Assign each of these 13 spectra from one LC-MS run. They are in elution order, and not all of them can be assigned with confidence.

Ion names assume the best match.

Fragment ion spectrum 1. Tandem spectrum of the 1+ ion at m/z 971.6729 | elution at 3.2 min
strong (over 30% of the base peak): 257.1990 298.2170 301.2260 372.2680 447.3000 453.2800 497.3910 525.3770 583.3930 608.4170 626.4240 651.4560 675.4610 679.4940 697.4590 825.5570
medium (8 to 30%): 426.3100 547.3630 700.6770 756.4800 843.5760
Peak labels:
y4 447.3000
b3 298.2170
b4 426.3100
b5 525.3770
b6 626.4240
b7 697.4590
b8 825.5570
y2-H2O 257.1990
b6-H2O 608.4170
Sequence: IIAKVTAKK
ID confidence: confident, 99%
Close rivals: none
Elemental formula: C45H86N12O11 | Source protein: MICOS complex subunit MIC27 (APOOL, Q6UXV4) | Protein's organism: Homo sapiens | Precursor neutral mass: 970.666 Da

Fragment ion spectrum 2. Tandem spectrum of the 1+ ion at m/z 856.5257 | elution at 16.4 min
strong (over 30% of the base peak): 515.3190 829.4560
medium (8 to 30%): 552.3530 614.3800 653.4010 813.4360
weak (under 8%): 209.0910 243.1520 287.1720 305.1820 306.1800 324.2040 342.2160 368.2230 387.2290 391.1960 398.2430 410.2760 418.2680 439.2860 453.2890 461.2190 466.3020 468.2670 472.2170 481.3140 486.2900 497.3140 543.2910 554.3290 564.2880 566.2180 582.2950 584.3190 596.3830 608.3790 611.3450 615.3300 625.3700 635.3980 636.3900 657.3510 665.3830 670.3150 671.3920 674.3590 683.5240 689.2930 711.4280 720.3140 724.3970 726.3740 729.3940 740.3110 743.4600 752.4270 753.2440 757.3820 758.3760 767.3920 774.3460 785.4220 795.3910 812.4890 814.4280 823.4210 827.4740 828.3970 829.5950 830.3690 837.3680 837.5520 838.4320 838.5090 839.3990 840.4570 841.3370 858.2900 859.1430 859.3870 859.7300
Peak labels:
y3 305.1820
y4 418.2680
y5 515.3190
y6 614.3800
b2 243.1520
b3 342.2160
b5 552.3530
b6 653.4010
y3-H2O 287.1720
y5-H2O 497.3140
y6-H2O 596.3830
b6-H2O 635.3980
p-H2O 838.5090
Sequence: NKVPLTGK
ID confidence: confident, 98%
Close rivals: none
Elemental formula: C38H69N11O11 | Source protein: Transmembrane protein 263 (TMEM263, Q8WUH6) | Protein's organism: Homo sapiens | Precursor neutral mass: 855.518 Da

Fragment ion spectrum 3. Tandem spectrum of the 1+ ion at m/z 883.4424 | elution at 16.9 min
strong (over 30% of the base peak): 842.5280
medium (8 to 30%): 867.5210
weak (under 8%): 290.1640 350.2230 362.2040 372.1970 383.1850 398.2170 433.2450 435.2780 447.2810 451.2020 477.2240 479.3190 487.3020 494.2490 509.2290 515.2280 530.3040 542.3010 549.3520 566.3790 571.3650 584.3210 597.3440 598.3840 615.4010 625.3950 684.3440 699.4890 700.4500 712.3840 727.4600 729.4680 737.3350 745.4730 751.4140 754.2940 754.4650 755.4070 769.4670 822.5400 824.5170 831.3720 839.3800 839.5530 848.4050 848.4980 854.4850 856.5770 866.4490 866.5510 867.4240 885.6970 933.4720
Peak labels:
y3 362.2040
y4 433.2450
b4 451.2020
b7 737.3350
Sequence: GMYVANTK
ID confidence: probable, 90%
Close rivals: none
Elemental formula: C38H62N10O12S | Source protein: E3 ubiquitin-protein ligase UBR4 (UBR4, Q5T4S7) | Protein's organism: Homo sapiens | Precursor neutral mass: 882.435 Da

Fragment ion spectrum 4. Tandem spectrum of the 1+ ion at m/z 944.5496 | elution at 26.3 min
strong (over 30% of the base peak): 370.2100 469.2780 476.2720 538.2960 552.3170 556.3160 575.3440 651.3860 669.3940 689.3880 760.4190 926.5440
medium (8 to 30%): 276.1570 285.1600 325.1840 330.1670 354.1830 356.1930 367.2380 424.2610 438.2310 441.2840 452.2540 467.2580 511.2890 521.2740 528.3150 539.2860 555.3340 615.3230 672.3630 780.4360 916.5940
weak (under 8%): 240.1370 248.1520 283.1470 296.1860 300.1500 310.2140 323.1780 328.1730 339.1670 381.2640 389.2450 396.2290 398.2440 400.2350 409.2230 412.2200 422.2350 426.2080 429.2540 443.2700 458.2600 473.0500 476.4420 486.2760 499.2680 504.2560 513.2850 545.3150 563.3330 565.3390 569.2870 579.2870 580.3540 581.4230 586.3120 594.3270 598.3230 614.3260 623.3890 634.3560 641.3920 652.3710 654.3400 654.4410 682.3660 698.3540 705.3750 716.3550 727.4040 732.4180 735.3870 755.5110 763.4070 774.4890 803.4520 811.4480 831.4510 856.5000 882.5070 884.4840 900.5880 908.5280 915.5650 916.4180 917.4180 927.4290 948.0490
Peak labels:
y2 276.1570
y3 389.2450
y4 476.2720
y5 575.3440
y6 689.3880
y7 760.4190
b4 370.2100
b5 469.2780
b6 556.3160
b7 669.3940
y4-H2O 458.2600
y6-NH3 672.3630
b5-NH3 452.2540
b6-H2O 538.2960
b6-NH3 539.2860
b7-H2O 651.3860
b7-NH3 652.3710
b8-H2O 780.4360
a5 441.2840
a6 528.3150
a7 641.3920
p-H2O 926.5440
internal ANV 285.1600
internal SIE 330.1670
internal LANV 398.2440
Sequence: ALANVSIEK
ID confidence: confident, 98%
Close rivals: none
Elemental formula: C41H73N11O14 | Source protein: Coatomer subunit beta (COPB1, P53618) | Protein's organism: Homo sapiens | Precursor neutral mass: 943.542 Da

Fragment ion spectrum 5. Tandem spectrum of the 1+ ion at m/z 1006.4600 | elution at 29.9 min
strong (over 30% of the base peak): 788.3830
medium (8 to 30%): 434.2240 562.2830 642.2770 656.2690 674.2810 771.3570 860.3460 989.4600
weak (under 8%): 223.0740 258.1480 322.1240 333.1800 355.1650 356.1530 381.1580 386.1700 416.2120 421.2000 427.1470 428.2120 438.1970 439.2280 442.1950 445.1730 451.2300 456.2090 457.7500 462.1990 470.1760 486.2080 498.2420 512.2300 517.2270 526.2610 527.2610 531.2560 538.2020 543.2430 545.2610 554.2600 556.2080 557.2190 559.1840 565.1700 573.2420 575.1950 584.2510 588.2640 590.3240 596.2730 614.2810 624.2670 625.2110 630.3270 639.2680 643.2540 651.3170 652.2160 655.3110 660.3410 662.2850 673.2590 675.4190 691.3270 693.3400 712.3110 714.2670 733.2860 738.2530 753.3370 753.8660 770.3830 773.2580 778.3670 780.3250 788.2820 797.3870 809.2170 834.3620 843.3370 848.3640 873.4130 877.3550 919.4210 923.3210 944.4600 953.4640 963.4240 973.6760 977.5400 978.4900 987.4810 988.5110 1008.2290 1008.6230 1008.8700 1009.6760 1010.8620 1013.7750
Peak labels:
y3 333.1800
y4 434.2240
y5 562.2830
y6 691.3270
y7 788.3830
y8 919.4210
b4 445.1730
b5 573.2420
b6 674.2810
b8 860.3460
y2-H2O 258.1480
y4-H2O 416.2120
y5-NH3 545.2610
y7-NH3 771.3570
b5-NH3 556.2080
b6-H2O 656.2690
b7-NH3 714.2670
internal PEQ 355.1650
internal PEQT 456.2090
internal MPEQ 486.2080
internal PEQTGE 642.2770
Sequence: SMPEQTGEK
ID confidence: confident, 99%
Close rivals: none
Elemental formula: C40H67N11O17S | Source protein: Large ribosomal subunit protein eL30 (RPL30, P62888) | Protein's organism: Homo sapiens | Precursor neutral mass: 1005.453 Da

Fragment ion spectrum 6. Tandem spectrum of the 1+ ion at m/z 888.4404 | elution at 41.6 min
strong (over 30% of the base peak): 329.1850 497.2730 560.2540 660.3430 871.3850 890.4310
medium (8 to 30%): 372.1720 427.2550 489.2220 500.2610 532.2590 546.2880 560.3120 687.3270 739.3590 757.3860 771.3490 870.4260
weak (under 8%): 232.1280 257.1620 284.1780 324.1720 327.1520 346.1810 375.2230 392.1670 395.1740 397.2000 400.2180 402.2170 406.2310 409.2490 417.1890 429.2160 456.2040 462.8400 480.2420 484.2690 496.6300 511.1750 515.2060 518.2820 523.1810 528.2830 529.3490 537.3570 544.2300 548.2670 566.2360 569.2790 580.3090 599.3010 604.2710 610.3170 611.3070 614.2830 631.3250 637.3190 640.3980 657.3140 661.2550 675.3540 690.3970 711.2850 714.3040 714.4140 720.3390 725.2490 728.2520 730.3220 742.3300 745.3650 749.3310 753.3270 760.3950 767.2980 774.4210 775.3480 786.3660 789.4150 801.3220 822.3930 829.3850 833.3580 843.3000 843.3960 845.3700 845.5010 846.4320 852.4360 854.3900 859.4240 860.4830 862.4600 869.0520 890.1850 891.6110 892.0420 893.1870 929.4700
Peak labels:
y2 232.1280
y3 329.1850
y4 400.2180
y5 497.2730
y6 660.3430
y7 757.3860
b3 392.1670
b4 489.2220
b5 560.2540
b6 657.3140
b7 771.3490
y5-NH3 480.2420
b7-H2O 753.3270
a5 532.2590
p-H2O 870.4260
p-NH3 871.3850
internal PYPA 429.2160
Sequence: MPYPAPNV
ID confidence: confident, 99%
Close rivals: none
Elemental formula: C41H61N9O11S | Source protein: Protein numb homolog (NUMB, P49757) | Protein's organism: Homo sapiens | Precursor neutral mass: 887.433 Da

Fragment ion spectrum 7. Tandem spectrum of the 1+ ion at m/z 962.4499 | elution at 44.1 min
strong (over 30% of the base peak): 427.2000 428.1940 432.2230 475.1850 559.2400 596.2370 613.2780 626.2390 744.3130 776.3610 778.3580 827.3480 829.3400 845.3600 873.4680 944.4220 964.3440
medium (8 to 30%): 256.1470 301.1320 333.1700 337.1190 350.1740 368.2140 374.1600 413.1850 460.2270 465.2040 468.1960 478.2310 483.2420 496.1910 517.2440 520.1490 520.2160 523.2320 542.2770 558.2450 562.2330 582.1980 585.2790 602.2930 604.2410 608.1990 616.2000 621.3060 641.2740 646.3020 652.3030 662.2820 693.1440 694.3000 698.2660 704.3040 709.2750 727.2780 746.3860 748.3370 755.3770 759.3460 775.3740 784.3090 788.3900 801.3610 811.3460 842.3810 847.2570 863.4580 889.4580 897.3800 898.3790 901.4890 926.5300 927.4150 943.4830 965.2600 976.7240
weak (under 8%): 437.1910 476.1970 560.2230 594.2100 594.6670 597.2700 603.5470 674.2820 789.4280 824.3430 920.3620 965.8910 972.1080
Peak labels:
y3 350.1740
y4 478.2310
y8 776.3610
b4 428.1940
b6 613.2780
b7 744.3130
b8 845.3600
y4-H2O 460.2270
y5-H2O 517.2440
y7-NH3 662.2820
b8-H2O 827.3480
a2 256.1470
a6 585.2790
p-H2O 944.4220
internal PSGGQ 427.2000
Sequence: WPSGGQMTV
ID confidence: confident, 99%
Close rivals: none
Elemental formula: C42H63N11O13S | Source protein: Cystic fibrosis transmembrane conductance regulator (CFTR, P13569) | Protein's organism: Homo sapiens | Precursor neutral mass: 961.443 Da

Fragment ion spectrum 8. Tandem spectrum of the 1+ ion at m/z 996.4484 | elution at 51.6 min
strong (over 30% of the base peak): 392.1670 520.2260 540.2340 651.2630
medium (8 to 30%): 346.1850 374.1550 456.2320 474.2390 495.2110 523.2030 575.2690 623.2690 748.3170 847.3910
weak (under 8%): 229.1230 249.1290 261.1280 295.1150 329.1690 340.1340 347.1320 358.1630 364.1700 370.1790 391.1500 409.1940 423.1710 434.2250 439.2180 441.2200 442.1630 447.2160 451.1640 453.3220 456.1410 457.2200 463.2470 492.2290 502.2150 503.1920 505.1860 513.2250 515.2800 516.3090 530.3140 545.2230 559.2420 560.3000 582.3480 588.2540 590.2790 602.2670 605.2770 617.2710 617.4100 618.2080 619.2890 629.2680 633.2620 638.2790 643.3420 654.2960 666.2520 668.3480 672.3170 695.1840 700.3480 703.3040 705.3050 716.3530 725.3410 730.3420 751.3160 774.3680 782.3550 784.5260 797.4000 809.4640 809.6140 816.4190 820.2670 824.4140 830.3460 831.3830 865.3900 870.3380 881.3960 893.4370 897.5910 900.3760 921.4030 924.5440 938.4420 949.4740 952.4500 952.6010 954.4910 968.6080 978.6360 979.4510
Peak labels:
y2 249.1290
y3 346.1850
y4 474.2390
y5 605.2770
y7 865.3900
b3 392.1670
b4 523.2030
b5 651.2630
b6 748.3170
b7 847.3910
y4-H2O 456.2320
y4-NH3 457.2200
y5-NH3 588.2540
y6-NH3 751.3160
b4-H2O 505.1860
b5-H2O 633.2620
b7-NH3 830.3460
a3 364.1700
a4 495.2110
a5 623.2690
internal PY 261.1280
internal YM 295.1150
internal YMQ 423.1710
internal PYMQ 520.2260
internal PYMQP 617.2710
internal PYMQPV 716.3530
Sequence: MPYMQPVM
ID confidence: confident, 99%
Close rivals: none
Elemental formula: C44H69N9O11S3 | Precursor neutral mass: 995.441 Da

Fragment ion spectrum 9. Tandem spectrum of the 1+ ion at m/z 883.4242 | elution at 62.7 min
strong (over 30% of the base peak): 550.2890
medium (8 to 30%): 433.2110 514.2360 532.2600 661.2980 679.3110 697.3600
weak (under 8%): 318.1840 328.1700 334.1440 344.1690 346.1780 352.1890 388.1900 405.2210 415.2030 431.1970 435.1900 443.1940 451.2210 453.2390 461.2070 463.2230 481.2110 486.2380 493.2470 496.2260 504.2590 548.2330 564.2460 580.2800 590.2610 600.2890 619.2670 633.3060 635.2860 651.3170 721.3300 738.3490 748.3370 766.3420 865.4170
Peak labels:
y3 352.1890
y4 453.2390
y5 550.2890
y6 697.3600
b3 334.1440
b4 431.1970
b6 679.3110
b7 766.3420
b5-H2O 514.2360
b6-H2O 661.2980
b7-H2O 748.3370
a6 651.3170
a7 738.3490
p-H2O 865.4170
internal FPT-H2O 328.1700
internal FPT 346.1780
internal PTFS 433.2110
internal FPTF 493.2470
Sequence: DAFPTFSV
ID confidence: confident, 99%
Close rivals: none
Elemental formula: C42H58N8O13 | Source protein: Mucin-6 (MUC6, Q6W4X9) | Protein's organism: Homo sapiens | Precursor neutral mass: 882.417 Da

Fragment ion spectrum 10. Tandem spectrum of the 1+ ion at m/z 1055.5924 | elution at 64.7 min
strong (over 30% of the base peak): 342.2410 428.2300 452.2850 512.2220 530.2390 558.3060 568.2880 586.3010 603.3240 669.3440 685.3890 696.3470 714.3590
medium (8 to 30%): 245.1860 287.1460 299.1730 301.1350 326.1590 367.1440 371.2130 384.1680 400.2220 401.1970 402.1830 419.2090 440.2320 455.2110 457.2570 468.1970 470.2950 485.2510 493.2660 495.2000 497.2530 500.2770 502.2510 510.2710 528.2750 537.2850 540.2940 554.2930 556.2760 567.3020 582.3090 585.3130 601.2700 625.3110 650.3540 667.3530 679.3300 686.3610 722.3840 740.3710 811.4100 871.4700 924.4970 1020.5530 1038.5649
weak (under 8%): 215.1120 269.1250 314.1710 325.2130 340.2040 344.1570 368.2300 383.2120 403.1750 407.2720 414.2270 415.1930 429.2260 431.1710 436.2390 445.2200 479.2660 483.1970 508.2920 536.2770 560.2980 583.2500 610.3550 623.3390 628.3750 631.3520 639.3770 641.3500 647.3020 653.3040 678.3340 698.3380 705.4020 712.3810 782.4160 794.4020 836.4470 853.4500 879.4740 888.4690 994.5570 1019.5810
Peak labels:
y2 245.1860
y3 342.2410
y4 470.2950
y6 628.3750
y7 685.3890
y8 871.4700
b3 371.2130
b4 428.2300
b5 485.2510
b6 586.3010
b7 714.3590
b8 811.4100
b9 924.4970
y4-H2O 452.2850
y6-H2O 610.3550
y8-H2O 853.4500
b6-H2O 568.2880
b7-H2O 696.3470
a5 457.2570
a6 558.3060
a7 686.3610
p-NH3 1038.5649
internal WGG 301.1350
internal GGTQ 344.1570
internal WGGT 402.1830
b4 isotope 429.2260
Sequence: ALWGGTQPLL
ID confidence: confident, 99%
Close rivals: none
Elemental formula: C50H78N12O13 | Source protein: Transmembrane protein 234 (TMEM234, Q8WY98) | Protein's organism: Homo sapiens | Precursor neutral mass: 1054.585 Da

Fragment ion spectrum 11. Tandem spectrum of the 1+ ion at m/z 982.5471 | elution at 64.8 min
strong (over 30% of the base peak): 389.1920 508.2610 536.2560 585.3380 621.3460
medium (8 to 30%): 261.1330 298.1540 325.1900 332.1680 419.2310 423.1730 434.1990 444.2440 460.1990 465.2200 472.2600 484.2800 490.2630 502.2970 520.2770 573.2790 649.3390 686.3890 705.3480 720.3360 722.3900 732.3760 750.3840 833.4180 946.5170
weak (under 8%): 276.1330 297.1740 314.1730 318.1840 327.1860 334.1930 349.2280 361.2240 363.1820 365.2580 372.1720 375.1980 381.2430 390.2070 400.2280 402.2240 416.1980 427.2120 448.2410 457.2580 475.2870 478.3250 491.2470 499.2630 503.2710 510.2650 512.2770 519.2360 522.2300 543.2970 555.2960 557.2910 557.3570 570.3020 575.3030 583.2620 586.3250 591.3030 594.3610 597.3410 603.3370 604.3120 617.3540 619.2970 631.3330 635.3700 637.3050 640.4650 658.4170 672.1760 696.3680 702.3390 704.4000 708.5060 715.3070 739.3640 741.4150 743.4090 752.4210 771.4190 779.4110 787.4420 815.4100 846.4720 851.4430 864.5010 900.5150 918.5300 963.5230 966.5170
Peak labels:
y3 334.1930
y5 594.3610
y7 722.3900
b2 261.1330
b3 332.1680
b4 389.1920
b5 536.2560
b6 649.3390
b7 750.3840
b8 851.4430
y7-H2O 704.4000
b4-CH4SO 325.1900
b5-CH4SO 472.2600
b6-CH4SO 585.3380
b6-H2O 631.3330
b7-CH4SO 686.3890
b7-H2O 732.3760
b8-CH4SO 787.4420
b8-H2O 833.4180
a5 508.2610
a6 621.3460
p-CH4SO 918.5300
internal AGF 276.1330
internal GFI 318.1840
internal GFIT 419.2310
Sequence: M(ox)LAGFITTL
ID confidence: confident, 99%
Close rivals: none
Elemental formula: C45H75N9O13S | Source protein: Transmembrane protein 242 (TMEM242, Q9NWH2) | Protein's organism: Homo sapiens | Precursor neutral mass: 981.540 Da

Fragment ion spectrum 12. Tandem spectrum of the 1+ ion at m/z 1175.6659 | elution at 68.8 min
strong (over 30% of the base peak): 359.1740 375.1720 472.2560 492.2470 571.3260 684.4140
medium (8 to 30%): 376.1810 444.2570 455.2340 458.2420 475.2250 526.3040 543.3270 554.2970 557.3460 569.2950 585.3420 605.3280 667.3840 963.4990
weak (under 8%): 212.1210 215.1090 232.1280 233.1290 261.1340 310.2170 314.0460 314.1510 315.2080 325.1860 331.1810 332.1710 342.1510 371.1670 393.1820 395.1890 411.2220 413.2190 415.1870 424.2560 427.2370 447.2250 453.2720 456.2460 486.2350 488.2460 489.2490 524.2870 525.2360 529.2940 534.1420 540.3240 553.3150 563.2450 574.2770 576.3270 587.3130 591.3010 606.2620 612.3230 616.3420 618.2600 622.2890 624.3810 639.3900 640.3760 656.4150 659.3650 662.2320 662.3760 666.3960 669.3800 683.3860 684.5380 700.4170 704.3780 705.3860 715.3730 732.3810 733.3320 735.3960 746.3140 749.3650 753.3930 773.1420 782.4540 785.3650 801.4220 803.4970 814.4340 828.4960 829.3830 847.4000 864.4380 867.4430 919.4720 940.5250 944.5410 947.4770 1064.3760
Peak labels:
y2 232.1280
y3 395.1890
y4 492.2470
y5 605.3280
y8 963.4990
b3 310.2170
b4 424.2560
b5 571.3260
b6 684.4140
b8 944.5410
y6-NH3 735.3960
b5-H2O 553.3150
b5-NH3 554.2970
b6-H2O 666.3960
b6-NH3 667.3840
a5 543.3270
a6 656.4150
internal LPN 325.1860
internal PNF 359.1740
internal PYN 375.1720
internal LPNF 472.2560
internal LPYN 488.2460
internal PNFLPY 732.3810
Sequence: VLPNFLPYNV
ID confidence: confident, 99%
Close rivals: none
Elemental formula: C58H86N12O14 | Source protein: E3 ubiquitin-protein ligase MARCHF6 (MARCHF6, O60337) | Protein's organism: Homo sapiens | Precursor neutral mass: 1174.659 Da

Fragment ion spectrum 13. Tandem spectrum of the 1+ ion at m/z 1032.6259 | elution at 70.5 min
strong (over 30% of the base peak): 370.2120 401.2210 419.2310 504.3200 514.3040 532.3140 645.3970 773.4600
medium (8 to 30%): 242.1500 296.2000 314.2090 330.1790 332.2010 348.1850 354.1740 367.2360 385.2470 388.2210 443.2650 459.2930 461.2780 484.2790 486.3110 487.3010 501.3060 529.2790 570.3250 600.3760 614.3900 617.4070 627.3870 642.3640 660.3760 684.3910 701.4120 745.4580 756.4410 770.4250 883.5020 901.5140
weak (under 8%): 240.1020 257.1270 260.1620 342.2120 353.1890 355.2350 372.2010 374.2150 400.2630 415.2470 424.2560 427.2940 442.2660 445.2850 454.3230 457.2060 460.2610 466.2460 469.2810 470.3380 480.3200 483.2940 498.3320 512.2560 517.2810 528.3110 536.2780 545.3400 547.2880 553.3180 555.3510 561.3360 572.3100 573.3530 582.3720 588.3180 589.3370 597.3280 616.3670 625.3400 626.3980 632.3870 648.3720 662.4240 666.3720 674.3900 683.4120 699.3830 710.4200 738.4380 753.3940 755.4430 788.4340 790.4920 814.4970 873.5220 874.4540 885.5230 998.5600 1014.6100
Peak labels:
y2 260.1620
y3 388.2210
y4 501.3060
y5 614.3900
y6 701.4120
y7 814.4970
b3 332.2010
b4 419.2310
b5 532.3140
b6 645.3970
b7 773.4600
b8 901.5140
y2-H2O 242.1500
y3-H2O 370.2120
y4-H2O 483.2940
y4-NH3 484.2790
y6-H2O 683.4120
y6-NH3 684.3910
b4-H2O 401.2210
b5-H2O 514.3040
b6-H2O 627.3870
b7-H2O 755.4430
b7-NH3 756.4410
b8-H2O 883.5020
a5 504.3200
a6 617.4070
a7 745.4580
a8 873.5220
p-H2O 1014.6100
internal QQ 257.1270
internal ISI-H2O 296.2000
internal ISI 314.2090
internal ILQ 355.2350
internal AISI 385.2470
internal ISIL 427.2940
internal SILQ 442.2660
Sequence: FAISILQQI
ID confidence: possible, 50%
Close rivals: FAISILQQL (possible, 50%)
These differ only by I and L, which have the same mass.
Precursor neutral mass: 1031.619 Da

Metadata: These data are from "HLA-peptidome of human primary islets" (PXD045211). The origin of the sample is Homo sapiens. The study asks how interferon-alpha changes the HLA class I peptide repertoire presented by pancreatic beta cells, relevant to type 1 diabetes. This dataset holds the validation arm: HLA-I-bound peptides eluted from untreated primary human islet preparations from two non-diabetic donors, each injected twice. The sample: material: pancreatic islets; clinical group: non-diabetic donor; treatment: none (untreated); extract: HLA class I-bound peptides (W6/32 immunoprecipitation). Measurement was carried out with no protease digestion. Spectrometer: timsTOF SCP.